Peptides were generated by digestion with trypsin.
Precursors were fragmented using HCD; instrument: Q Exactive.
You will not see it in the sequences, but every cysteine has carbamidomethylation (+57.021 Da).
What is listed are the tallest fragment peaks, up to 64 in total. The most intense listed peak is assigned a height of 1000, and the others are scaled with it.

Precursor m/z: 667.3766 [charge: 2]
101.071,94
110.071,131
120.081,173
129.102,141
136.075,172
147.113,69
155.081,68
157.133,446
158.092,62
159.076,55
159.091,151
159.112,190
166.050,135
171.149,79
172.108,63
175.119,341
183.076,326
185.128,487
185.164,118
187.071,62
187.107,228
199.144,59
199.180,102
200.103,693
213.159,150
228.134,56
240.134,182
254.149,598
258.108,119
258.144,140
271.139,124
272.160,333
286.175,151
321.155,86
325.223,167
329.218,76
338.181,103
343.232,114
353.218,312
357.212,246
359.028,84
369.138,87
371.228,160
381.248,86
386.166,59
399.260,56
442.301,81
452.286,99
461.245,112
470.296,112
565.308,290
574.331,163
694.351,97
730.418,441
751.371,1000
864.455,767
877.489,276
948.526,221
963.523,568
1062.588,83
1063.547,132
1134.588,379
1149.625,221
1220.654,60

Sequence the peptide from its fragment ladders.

At charge 2+, a precursor m/z of 667.3766 gives a neutral mass of 1332.739 Da.

With water plus a proton (19.018) as the starting point, the y ladder from the C-terminus reads:
y1 175.119: +156.101 = R
y2 338.181: +163.062 = Y
y(n) 565.308: +227.127 = tentatively A + R, or L/I + N, or Q + V, order unknown
y(n) 694.351: +129.043 = E
y(n) 751.371: +57.020 = G
y(n) 864.455: +113.084 = L/I
y(n) 963.523: +99.068 = V
y(n) 1062.588: +99.065 = V
y(n) 1149.625: +87.037 = S
y(n) 1220.654: +71.029 = A
Taking the last y ion from MH+ leaves 113.09 = L/I

The b-ion series, read from the N-terminus, with a start of 1.007 (one proton):
b2 185.128: +184.121 = tentatively A + L/I, order unknown
b3 272.160: +87.032 = S
b4 371.228: +99.068 = V
b5 470.296: +99.068 = V

That gives LASVVLGE[227.127]YR; these steps do not settle the rest. L = Leu or Ile.

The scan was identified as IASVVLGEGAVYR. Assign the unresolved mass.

227.127: GAV, 227.127 by calculation
Peptide mass: 1332.740 Da (calculated).

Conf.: confident
Ions assigned:
751.37: y7
864.46: y8
254.15: b3-H2O
963.52: y9
185.13: b2
157.13: a2
175.12: y1
272.16: b3
353.22: b4-H2O
565.31: y5
357.21: internal ASVV
187.11: internal SV
1149.63: y11
159.11: internal SV-CO
240.13: internal ASV-H2O
136.08: immonium Y
371.23: b4
286.18: internal SVV
213.16: internal VL
258.14: internal ASV
258.11: internal EGA
185.16: internal VL-CO
343.23: a4
470.30: b5
338.18: y2
452.29: b5-H2O
694.35: y6
321.16: y2-NH3
1062.59: y10
442.30: a5
171.15: internal VV-CO
158.09: y1-NH3
187.07: internal GE
1220.65: y12
199.14: internal VV
228.13: internal GAV
399.26: internal SVVL
159.08: internal AS
Apparently also in the isolation window: AQADAFGVLNATR/2 at m/z 667.35, with b2 200.10, b3 271.14, b4 386.17, y4 461.25, y5 574.33, y7 730.42, y8 877.49, y9 948.53, y10 1063.55, y11 1134.59